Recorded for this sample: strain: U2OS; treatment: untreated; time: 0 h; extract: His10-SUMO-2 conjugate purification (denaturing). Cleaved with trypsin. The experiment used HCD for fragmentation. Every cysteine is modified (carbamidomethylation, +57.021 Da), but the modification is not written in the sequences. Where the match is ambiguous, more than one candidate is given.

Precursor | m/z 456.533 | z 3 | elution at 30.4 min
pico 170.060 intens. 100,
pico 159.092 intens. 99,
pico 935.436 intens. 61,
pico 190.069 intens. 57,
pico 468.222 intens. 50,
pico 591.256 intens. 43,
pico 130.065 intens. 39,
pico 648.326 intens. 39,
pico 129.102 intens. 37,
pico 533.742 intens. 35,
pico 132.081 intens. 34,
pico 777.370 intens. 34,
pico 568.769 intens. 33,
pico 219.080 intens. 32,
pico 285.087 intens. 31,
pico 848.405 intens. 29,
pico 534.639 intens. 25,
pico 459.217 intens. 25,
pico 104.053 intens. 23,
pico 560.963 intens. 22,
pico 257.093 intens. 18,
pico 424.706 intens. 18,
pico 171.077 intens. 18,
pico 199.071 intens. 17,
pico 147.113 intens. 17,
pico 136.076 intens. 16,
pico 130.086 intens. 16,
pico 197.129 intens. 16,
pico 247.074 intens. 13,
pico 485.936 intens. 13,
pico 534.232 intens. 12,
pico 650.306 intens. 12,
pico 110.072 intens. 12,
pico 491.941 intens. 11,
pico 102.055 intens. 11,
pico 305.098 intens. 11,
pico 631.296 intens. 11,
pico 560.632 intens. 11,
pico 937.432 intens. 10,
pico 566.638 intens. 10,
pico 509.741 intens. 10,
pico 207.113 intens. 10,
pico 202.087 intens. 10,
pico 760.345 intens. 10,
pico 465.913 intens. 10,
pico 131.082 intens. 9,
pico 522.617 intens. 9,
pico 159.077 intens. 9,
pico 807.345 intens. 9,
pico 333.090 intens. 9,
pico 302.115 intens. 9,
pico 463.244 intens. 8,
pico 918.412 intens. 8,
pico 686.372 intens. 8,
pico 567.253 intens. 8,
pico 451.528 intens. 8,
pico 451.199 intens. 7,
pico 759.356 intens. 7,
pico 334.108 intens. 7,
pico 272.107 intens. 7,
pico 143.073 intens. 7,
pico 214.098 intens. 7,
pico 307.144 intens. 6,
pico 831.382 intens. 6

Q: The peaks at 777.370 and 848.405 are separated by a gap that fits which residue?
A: It works out to 71.035, which fits alanine (A) (residue mass 71.037).

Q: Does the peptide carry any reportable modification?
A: None to report.

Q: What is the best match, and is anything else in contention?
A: WDMSAENARCK
ID confidence: 99%
Also possible: none in contention

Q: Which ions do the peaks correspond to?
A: 102.055 [imm. E], 104.053 [imm. M], 129.102 [y1-H2O], 130.086 [y1-NH3], 131.082 [SA-CO internal], 147.113 [y1], 159.077 [SA internal], 159.092 [imm. W], 219.080 [MS internal], 247.074 [DM internal], 302.115 [b2], 307.144 [y2], 334.108 [DMS internal], 424.706 [y7^2+], 459.217 [y8-H2O^2+], 463.244 [y3], 468.222 [y8^2+], 533.742 [y9^2+], 591.256 [y10^2+], 631.296 [y5-NH3], 648.326 [y5], 759.356 [y6-H2O], 760.345 [y6-NH3], 777.370 [y6], 831.382 [y7-NH3], 848.405 [y7], 918.412 [y8-NH3], 935.436 [y8]

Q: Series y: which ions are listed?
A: y1, y2, y3, y5, y6, y7, y8, y9 and y10.

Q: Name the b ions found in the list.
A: b2.

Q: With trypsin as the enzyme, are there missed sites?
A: Yes, 1: after R9.

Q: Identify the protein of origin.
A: Tyrosine-protein kinase BAZ1B (BAZ1B, Q9UIG0), residues 1178 to 1188.